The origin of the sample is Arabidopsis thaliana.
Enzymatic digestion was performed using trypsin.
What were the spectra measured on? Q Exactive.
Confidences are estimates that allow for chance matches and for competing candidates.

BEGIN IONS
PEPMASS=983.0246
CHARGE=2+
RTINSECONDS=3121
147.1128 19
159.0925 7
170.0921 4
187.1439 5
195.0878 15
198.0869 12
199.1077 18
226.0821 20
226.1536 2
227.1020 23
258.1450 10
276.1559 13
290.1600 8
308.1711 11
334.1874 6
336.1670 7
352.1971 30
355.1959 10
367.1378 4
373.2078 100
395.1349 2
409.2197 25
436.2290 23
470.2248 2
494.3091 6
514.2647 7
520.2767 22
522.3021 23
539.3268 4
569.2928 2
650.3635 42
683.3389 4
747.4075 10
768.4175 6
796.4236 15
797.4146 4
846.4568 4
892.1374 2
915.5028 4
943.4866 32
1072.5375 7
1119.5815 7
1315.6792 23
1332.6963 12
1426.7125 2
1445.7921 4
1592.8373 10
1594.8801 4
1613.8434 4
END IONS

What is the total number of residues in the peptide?
The peptide has 17 residues.

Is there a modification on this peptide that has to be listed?
No, nothing to report.

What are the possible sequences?
TLHGLQPKEDVNIFPEK
How sure: secure

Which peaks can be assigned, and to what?
147.1128 -> y1 +K | 276.1559 -> y2 +E | 373.2078 -> y3 +P | 520.2767 -> y4 +F | 1315.6792 -> y11 | 1613.8434 -> y14 +GLQ | 352.1971 -> b3 +TLH | 409.2197 -> b4 +G | 522.3021 -> b5 +L | 650.3635 -> b6 +Q | 747.4075 -> b7 +P | 1119.5815 -> b10 +KED | 1332.6963 -> b12 +VN | 1445.7921 -> b13 +I | 1592.8373 -> b14 +F | 258.1450 -> y2-18 | 355.1959 -> y3-18 | 943.4866 -> y8-18 | 1072.5375 -> y9-18 | 1426.7125 -> y12-17 | 334.1874 -> b3-18 | 187.1439 -> a2 | 494.3091 -> a5 | 195.0878 -> int HG | 199.1077 -> int PE-28 | 226.1536 -> int PK | 227.1020 -> int PE | 308.1711 -> int LHG | 436.2290 -> int HGLQ | 470.2248 -> int PKED | 569.2928 -> int PKEDV | 683.3389 -> int PKEDVN

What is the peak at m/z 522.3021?
Ion b5 is the peak at m/z 522.3021: the first 5 residues (TLHGL), charge 1+.

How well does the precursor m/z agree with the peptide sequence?
Referenced to the computed m/z of 983.0256, the error is -1.1 ppm.

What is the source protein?
ATPase 1, plasma membrane-type (AHA1, P20649), residues 881 to 897 (other genes whose proteins hold it: 2).